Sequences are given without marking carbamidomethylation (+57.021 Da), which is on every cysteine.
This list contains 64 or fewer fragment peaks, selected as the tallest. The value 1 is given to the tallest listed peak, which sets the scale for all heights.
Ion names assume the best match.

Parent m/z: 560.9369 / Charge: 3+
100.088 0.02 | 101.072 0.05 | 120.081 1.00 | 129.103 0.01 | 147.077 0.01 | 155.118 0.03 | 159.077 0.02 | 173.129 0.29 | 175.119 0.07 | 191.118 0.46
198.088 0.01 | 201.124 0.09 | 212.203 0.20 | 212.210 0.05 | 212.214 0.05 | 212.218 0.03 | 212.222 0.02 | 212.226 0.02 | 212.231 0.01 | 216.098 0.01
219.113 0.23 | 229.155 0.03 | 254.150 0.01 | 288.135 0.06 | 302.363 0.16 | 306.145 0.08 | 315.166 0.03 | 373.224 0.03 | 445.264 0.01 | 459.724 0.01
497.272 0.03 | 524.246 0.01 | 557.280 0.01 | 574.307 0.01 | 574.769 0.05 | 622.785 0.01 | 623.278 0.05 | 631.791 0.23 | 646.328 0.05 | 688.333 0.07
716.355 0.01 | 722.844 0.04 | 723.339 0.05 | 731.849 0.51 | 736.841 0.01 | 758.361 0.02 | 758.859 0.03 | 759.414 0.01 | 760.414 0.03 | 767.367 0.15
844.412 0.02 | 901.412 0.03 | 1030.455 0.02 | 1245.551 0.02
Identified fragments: y1 +R = 175.12, y3 +NR = 445.26, y4 +E = 574.31, y7^2 +NTE = 459.72, y8^2 +E = 524.25, y9^2 +T = 574.77, y10^2 +N = 631.79, y11^2 +I = 688.33, y12^2 +S = 731.85, y13^2 +A = 767.37, b2 +FA = 219.11, b3 +S = 306.15, y4-NH3 = 557.28, y7-NH3 = 901.41, y8-NH3 = 1030.46, y10-NH3 = 1245.55, y10-H2O^2 = 622.79, y10-NH3^2 = 623.28, y12-H2O^2 = 722.84, y12-NH3^2 = 723.34, y13-H2O^2 = 758.36, y13-NH3^2 = 758.86, b3-H2O = 288.14, a2 = 191.12, internal AS = 159.08, internal SI-CO = 173.13, internal NT-H2O = 198.09, internal SI = 201.12, internal NT = 216.10, internal SIN = 315.17, imm(F) = 120.08
Best candidate: FASINTENTEENRR
Confidence in the match: 99%
Also possible: none
Mods: none; Elemental formula: C68H109N23O27; Mass error: +1.5 ppm; Measured neutral mass: 1679.789 Da

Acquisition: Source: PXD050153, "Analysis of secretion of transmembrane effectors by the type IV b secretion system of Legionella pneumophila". Biological source: Legionella pneumophila. Digestion protease: trypsin. The instrument was Q Exactive, and the fragmentation method was HCD.